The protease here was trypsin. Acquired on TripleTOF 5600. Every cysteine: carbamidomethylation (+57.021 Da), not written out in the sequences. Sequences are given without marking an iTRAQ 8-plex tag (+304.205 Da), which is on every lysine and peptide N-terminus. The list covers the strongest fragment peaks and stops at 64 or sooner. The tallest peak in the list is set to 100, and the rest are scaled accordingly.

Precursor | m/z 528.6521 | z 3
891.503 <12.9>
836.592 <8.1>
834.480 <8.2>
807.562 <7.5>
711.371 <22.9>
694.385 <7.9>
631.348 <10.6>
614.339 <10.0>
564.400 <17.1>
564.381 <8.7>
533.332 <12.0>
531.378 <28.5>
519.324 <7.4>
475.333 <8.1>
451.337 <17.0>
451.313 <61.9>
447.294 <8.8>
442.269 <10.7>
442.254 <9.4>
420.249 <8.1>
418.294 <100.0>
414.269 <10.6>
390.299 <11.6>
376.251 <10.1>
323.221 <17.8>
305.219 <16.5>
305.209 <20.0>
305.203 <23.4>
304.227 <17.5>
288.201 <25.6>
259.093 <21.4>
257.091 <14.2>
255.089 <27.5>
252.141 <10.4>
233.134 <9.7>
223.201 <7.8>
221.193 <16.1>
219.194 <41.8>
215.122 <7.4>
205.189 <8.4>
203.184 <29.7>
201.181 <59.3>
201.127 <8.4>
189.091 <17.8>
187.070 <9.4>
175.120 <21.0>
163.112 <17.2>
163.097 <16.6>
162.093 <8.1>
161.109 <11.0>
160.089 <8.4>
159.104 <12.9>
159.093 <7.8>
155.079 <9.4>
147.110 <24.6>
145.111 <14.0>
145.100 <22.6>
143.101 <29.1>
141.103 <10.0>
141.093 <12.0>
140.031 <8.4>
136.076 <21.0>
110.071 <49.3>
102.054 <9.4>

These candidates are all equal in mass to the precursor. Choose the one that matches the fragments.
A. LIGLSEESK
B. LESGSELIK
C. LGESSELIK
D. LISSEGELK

D.

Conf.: firm, 99%
Fragment assignments:
102.05  imm. E
305.21  intact tag
390.30  a1
418.29  b1
451.31  y1
531.38  b2
564.40  y2
834.48  b5
891.50  b6